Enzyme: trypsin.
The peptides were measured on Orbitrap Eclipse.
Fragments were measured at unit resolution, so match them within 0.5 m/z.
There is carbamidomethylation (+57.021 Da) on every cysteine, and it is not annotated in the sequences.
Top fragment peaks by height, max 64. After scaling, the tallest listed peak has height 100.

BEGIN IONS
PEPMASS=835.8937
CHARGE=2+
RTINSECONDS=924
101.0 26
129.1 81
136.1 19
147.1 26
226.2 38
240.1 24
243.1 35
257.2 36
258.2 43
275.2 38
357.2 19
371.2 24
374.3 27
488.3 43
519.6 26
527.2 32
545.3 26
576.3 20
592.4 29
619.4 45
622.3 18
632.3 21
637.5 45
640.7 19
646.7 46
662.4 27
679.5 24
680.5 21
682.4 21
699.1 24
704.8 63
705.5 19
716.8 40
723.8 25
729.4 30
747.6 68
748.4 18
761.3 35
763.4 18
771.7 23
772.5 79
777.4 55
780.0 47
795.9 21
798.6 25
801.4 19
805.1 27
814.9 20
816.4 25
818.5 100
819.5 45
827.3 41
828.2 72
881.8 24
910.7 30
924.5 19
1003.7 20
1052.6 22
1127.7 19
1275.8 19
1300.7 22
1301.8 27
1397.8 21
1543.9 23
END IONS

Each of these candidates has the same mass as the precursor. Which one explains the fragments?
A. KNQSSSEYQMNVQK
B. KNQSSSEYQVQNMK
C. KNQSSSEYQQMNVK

A
Tally of matched b and y ions: 19 for A, 16 for B and 14 for C.

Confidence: near certain, 99%
Assignments: 147.1 is y1 +K; 275.2 is y2 +Q; 374.3 is y3 +V; 488.3 is y4 +N; 619.4 is y5 +M; 747.6 is y6 +Q; 1300.7 is y11; 243.1 is b2 +KN; 371.2 is b3 +Q; 545.3 is b5 +SS; 632.3 is b6 +S; 761.3 is b7 +E; 924.5 is b8 +Y; 1052.6 is b9 +Q; 592.4 is b10++ +M; 129.1 is y1-H2O; 257.2 is y2-H2O; 258.2 is y2-NH3; 357.2 is y3-NH3; 729.4 is y6-H2O; 226.2 is b2-NH3; 101.0 is a1; 527.2 is b5-H2O or b9++; 827.3 is parent-H2O++; 136.1 is immonium Y; 748.4 is y6 13C